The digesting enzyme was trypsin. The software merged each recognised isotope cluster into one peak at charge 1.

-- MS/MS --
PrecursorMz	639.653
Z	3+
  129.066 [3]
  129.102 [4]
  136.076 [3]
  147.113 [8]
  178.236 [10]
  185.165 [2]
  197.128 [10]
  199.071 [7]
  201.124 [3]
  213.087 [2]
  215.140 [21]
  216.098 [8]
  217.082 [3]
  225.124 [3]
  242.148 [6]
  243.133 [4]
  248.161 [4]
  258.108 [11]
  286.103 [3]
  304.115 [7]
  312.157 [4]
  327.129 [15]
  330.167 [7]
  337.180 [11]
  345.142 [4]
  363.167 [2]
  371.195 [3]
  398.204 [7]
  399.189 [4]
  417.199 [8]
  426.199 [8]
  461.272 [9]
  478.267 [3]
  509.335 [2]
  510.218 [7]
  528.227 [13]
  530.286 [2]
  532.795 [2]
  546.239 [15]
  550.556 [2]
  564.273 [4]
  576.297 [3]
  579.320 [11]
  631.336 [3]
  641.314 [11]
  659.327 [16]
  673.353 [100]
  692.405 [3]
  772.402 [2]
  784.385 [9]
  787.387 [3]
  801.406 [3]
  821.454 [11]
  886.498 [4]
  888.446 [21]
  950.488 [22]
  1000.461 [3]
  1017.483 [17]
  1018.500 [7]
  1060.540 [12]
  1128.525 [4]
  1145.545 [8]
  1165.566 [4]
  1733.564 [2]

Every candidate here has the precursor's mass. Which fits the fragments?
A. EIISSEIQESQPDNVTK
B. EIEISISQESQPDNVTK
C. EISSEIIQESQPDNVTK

Option: C; peptide: EISSEIIQESQPDNVTK.

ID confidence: 99%
Annotated peaks: y1-H2O 129.102; y1 147.113; int(SE-H2O) 199.071; int(IS) 201.124; int(PD) 213.087; a2 215.140; int(SQ) 216.098; int(SE) 217.082; b2-H2O 225.124; int(IQ) 242.148; b2 243.133; y2 248.161; int(QE) 258.108; int(SSE-H2O) 286.103; int(SSE) 304.115; b3-H2O 312.157; int(PDN) 327.129; b3 330.167; y6²⁺ 337.180; int(QES) 345.142; int(IQE) 371.195; b4-H2O 399.189; b4 417.199; int(PDNV) 426.199; y4 461.272; b5-H2O 528.227; b5 546.239; y10-H2O²⁺ 564.273; y5 576.297; b6-H2O 641.314; b6 659.327; y6 673.353; b7 772.402; y7-NH3 784.385; y7 801.406; y8 888.446; y9-NH3 1000.461; y9 1017.483; y10-NH3 1128.525; y10 1145.545